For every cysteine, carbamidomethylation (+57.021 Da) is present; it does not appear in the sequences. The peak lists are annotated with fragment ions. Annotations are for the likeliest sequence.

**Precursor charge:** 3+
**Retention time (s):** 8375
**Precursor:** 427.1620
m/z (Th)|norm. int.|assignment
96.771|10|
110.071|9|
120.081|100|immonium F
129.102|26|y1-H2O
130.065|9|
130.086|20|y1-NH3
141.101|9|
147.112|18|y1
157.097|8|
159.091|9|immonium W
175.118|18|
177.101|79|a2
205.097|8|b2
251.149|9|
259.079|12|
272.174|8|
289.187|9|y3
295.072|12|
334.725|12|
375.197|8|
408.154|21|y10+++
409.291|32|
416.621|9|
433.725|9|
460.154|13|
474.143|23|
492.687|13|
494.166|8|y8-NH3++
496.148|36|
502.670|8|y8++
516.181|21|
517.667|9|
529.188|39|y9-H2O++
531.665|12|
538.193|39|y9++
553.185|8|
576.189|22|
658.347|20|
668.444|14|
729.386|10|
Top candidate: GFACDWTDAAK and a calcium ion in place of two protons (+37.947 Da), position not fixed by the fragments, 40% / none of these, 60%
Observed mass: 1278.464 Da

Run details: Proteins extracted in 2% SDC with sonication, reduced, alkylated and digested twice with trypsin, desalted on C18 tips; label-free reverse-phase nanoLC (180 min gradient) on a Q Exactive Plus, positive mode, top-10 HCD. The sample: organism: Synechococcus; treatment: cyanophage infection. The digest was prepared with trypsin. Precursor fragmentation: HCD.